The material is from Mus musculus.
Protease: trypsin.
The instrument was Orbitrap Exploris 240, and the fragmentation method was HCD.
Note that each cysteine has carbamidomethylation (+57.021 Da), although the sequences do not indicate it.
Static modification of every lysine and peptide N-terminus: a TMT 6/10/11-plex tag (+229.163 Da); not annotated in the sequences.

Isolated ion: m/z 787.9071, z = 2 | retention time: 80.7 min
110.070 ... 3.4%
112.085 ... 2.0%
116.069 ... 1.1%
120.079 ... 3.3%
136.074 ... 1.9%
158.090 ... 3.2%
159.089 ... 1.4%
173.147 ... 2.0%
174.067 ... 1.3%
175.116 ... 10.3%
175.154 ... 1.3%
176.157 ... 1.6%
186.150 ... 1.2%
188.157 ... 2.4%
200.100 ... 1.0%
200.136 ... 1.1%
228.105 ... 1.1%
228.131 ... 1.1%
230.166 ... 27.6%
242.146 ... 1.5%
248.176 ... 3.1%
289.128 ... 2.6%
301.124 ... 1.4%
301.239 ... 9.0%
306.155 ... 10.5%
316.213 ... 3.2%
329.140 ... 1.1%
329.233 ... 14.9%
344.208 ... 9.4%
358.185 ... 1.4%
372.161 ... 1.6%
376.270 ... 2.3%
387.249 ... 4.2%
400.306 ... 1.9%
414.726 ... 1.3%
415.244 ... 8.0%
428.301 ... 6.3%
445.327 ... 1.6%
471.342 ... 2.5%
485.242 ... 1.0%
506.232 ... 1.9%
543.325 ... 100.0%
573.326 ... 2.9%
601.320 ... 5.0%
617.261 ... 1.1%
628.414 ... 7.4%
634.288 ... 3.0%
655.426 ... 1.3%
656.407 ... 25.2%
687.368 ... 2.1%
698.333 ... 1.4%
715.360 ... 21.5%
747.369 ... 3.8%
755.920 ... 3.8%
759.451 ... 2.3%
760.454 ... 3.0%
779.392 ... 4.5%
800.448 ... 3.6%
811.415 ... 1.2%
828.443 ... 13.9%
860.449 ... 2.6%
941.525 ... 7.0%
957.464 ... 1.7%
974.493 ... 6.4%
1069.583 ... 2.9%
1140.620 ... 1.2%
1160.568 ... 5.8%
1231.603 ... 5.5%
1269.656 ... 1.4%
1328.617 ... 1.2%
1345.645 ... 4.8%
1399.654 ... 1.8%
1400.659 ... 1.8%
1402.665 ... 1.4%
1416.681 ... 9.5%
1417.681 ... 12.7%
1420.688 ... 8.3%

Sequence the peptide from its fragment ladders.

The neutral mass of the precursor (m/z 787.9071, 2+) is 1573.800 Da.

y series, reading in from the C-terminus, initial value water plus a proton (19.018):
y1 175.116: +156.098 = R
y2 306.155: +131.039 = M
y4 506.232: +200.077 = maybe A + E; order not shown
y5 634.288: +128.056 = Q
y6 747.369: +113.081 = L/I
y7 860.449: +113.080 = L/I
y8 974.493: +114.044 = N
y9 1160.568: +186.075 = W
y10 1231.603: +71.035 = A
The whole peptide (MH+) lies 343.20 above the last y ion, matching N with the terminal +229.16

In the b series, reading runs from the N-terminus and begins at a proton (1.007):
b1 344.208: +343.201 = N with the terminal +229.16
b2 415.244: +71.036 = A
b3 601.320: +186.076 = W
b4 715.360: +114.040 = N
b5 828.443: +113.083 = L/I
b6 941.525: +113.082 = L/I
b7 1069.583: +128.058 = Q
b8 1140.620: +71.037 = A
b9 1269.656: +129.036 = E
Spacing between the final b ion and MH+ minus water: 287.14 = maybe M + R, or T + W; order not shown

Calculated mass 1573.824 Da; matched peptide NAWNIIQAEMR. Caveat: nothing in these steps tells L from I.

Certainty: 0.99
Fragment assignments:
mz,ion
112.085,immonium R-NH3
158.090,y1-NH3
159.089,immonium W
175.116,y1
230.166,whole tag
289.128,y2-NH3
306.155,y2
316.213,a1
329.140,int(QAE)
344.208,b1
372.161,int(AWN)
387.249,a2
415.244,b2
485.242,int(AWNI)
506.232,y4
573.326,a3
601.320,b3
617.261,y5-NH3
634.288,y5
687.368,a4
698.333,b4-NH3
715.360,b4
747.369,y6
779.392,parent-NH3 2+
800.448,a5
811.415,b5-NH3
828.443,b5
860.449,y7
941.525,b6
957.464,y8-NH3
974.493,y8
1069.583,b7
1140.620,b8
1160.568,y9
1231.603,y10
1269.656,b9